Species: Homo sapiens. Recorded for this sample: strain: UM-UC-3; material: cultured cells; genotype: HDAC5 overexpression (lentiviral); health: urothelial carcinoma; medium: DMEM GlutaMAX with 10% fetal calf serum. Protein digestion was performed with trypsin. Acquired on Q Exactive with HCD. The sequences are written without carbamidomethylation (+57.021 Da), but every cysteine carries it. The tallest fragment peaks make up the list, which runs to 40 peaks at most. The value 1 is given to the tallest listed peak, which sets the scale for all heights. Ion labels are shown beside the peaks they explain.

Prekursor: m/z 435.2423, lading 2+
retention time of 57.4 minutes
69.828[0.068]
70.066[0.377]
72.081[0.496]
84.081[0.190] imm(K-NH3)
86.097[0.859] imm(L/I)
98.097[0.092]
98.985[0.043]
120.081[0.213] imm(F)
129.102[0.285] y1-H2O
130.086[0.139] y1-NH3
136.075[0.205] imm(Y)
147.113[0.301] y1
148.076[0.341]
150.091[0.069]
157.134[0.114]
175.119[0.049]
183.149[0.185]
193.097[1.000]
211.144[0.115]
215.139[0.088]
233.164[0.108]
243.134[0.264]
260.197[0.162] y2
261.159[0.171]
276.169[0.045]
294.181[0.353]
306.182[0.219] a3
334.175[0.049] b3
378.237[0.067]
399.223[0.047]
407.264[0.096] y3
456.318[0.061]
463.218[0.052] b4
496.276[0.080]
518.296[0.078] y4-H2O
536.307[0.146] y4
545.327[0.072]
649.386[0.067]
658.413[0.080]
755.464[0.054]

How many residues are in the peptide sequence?
Peptide length = 7 residues.

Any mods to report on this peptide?
No, none.

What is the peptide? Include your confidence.
1. YLGEFLK	90%

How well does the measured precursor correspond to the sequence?
The error is +0.7 ppm, given a calculated m/z of 435.2420.

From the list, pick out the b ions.
b3 and b4.

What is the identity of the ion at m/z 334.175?
Identity of m/z 334.175: b3 - the first 3 residues (YLG), charge 1+.